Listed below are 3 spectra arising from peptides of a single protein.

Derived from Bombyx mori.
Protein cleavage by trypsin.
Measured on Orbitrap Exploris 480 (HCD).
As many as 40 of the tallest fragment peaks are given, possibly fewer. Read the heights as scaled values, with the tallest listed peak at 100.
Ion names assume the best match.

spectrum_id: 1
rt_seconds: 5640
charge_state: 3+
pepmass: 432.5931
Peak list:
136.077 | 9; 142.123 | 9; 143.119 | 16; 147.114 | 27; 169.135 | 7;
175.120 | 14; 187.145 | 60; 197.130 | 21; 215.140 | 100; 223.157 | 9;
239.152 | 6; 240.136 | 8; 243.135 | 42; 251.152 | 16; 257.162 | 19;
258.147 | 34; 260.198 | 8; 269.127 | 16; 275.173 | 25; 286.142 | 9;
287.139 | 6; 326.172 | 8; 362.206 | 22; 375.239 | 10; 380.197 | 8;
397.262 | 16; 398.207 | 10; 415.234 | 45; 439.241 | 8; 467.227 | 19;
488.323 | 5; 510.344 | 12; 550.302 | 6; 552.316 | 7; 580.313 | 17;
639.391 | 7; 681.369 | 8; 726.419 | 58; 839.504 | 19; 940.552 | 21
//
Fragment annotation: y1+ = 147.114; y2+ = 260.198; y3+ = 397.262; y4+ = 510.344; y5+ = 639.391; y6+ = 726.419; y7+ = 839.504; y8+ = 940.552; b2+ = 243.135; a2+ = 215.140; int. LH-CO = 223.157; int. LH = 251.152; int. ELH = 380.197; int. SELH = 467.227
Candidates, best first:
* LEITISELHIK - 0.99

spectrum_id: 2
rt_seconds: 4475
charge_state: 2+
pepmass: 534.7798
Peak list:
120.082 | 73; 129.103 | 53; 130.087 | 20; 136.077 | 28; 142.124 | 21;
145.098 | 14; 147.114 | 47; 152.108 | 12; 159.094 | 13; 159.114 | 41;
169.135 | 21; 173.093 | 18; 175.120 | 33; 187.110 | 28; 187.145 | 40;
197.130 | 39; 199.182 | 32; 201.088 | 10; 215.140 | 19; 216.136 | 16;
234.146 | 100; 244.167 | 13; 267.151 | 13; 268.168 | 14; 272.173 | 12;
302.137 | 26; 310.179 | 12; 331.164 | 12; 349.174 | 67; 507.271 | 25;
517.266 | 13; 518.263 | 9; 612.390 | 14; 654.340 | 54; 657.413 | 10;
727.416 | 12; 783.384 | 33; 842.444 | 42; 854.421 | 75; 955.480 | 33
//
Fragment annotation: y1+ = 175.120; y4+ = 507.271; y5+ = 654.340; y6+ = 783.384; y7+ = 854.421; b2+ = 215.140; b2-H2O+ = 197.130; b3-H2O+ = 268.168; a2+ = 187.145; int. TAE = 302.137; immonium F = 120.082
Candidates, best first:
* LTAEFGQFR - 0.99

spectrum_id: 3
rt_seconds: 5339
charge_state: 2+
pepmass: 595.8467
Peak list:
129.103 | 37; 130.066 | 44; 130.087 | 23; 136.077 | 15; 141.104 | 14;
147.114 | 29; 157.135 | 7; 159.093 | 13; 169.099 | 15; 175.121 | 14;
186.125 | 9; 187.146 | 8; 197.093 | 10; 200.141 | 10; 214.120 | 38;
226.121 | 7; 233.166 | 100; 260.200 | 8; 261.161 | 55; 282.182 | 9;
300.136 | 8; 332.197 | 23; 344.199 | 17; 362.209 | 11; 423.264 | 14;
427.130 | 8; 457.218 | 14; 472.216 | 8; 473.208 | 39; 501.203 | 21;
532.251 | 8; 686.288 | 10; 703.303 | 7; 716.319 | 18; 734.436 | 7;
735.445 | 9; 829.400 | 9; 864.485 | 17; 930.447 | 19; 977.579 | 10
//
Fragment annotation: y1+ = 147.114; y2+ = 260.200; y3+ = 423.264; y6+ = 735.445; y7+ = 864.485; y8+ = 977.579; b2+ = 214.120; y1-H2O+ = 129.103; y1-NH3+ = 130.087; b2-NH3+ = 197.093; a2+ = 186.125; int. VVY = 362.209; immonium Y = 136.077
Candidates, best first:
* VNIENVVYLK - 0.99

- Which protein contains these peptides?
  Paramyosin (100174848, B3VTP0).

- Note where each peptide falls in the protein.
  LEITISELHIK (177-187), VNIENVVYLK (221-230), LTAEFGQFR (486-494).

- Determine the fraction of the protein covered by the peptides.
  A total of 30 of 878 residues (3%).